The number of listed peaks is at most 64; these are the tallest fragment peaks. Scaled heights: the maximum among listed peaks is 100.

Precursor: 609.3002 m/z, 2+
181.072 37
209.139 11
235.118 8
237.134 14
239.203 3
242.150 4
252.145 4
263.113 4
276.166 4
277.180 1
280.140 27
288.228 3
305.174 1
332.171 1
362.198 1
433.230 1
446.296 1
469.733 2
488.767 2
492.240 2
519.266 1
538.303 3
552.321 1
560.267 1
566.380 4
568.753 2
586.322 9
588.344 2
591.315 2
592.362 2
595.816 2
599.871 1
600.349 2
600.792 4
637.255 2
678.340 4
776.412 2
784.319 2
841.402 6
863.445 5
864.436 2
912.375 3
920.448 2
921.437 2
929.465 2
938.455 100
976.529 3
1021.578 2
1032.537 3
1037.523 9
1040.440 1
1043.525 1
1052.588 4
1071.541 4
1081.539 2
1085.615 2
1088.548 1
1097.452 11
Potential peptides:
1. [Carbamyl]-HVPYSVSETR (prob. 99%)
Formula: C52H80N16O18
Theoretical neutral mass: 1216.5837 Da
Error: +1.8 ppm
Species: Homo sapiens
Precursor neutral mass: 1216.586 Da
Stretches of unproven order: S5-V6, S7-E8, T9-R10
Fragment annotation: b1 (181.072), a2 (252.145), y2 (276.166), b2 (280.140), y8(2+) (469.733), y4 (492.240), y9(2+) (519.266), y6 (678.340), y7 (841.402), y8-H2O (920.448), y8-NH3 (921.437), y8 (938.455), y9 (1037.523)

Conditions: The sample under study is from Homo sapiens. Sample details: strain: BT-474; material: cultured breast cancer cells; extract: full proteome, hydrophilic strong anion exchange fractionation; fraction: 7. Protease used: trypsin. The spectra were recorded with HCD fragmentation.